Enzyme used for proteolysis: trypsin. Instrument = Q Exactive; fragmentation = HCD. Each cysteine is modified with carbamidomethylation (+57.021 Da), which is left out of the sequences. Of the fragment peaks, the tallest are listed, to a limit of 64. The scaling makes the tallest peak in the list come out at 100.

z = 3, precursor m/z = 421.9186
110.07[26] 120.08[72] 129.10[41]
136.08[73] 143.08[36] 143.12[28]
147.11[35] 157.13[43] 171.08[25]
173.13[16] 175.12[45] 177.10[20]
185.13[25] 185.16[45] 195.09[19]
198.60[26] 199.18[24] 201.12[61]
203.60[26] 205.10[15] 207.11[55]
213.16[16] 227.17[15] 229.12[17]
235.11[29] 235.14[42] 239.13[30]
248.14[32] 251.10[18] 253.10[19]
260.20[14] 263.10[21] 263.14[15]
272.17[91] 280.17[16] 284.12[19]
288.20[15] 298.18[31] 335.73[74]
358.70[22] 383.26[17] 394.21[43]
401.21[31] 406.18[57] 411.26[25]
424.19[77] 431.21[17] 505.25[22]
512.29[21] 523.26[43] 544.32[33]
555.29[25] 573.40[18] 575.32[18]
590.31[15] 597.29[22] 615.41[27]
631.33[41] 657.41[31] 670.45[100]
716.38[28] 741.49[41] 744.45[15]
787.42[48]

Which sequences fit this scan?
#1 HGQTVAPSLILK | high, 99%

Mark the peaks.
y1 at 147.11; y2 at 260.20; y5 at 573.40; y6 at 670.45; y6++ at 335.73; y7 at 741.49; b2 at 195.09; b4 at 424.19; b5 at 523.26; y1-H2O at 129.10; b4-H2O at 406.18; b4-H2O++ at 203.60; b5-H2O at 505.25; internal PSL-H2O at 280.17; internal PSL at 298.18; internal PSLI at 411.26; Imm-H at 110.07

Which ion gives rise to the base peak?
Peak m/z 670.45 -> y6: the last 6 residues (PSLILK), charge 1+.